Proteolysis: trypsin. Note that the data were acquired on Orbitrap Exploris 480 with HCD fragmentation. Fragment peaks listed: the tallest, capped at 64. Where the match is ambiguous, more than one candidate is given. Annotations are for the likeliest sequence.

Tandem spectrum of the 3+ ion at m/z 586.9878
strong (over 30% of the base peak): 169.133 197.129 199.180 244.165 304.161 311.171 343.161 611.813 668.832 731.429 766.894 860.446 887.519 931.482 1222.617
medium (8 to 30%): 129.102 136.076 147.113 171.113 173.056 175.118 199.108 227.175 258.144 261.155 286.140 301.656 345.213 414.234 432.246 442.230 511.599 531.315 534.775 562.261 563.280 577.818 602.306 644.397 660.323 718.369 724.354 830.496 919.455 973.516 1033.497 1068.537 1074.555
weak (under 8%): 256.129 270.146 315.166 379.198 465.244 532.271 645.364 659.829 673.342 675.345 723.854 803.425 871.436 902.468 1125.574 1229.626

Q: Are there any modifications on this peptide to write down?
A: No modifications to list.

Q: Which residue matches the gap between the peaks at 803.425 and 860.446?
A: Here the gap is 57.021, a match for glycine (G) with its residue mass of 57.021.

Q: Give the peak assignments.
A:
* 169.133 = internal-PV-CO
* 175.118 = y1+
* 197.129 = internal-PV
* 199.180 = a2+
* 227.175 = b2+
* 304.161 = y2+
* 311.171 = internal-PVN
* 465.244 = internal-PVNPG
* 511.599 = y15+++
* 532.271 = y4+
* 534.775 = y10++
* 563.280 = y11++
* 602.306 = internal-PVNPGH
* 611.813 = y12++
* 659.829 = y13-H2O++
* 660.323 = y13-NH3++
* 668.832 = y13++
* 718.369 = y14++
* 766.894 = y15++
* 803.425 = y7+
* 860.446 = y8+
* 931.482 = y9+
* 1068.537 = y10+
* 1125.574 = y11+
* 1222.617 = y12+

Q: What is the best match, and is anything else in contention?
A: IIPVNPGHAGGTILDER
Reliability: confident
Other possibilities: none close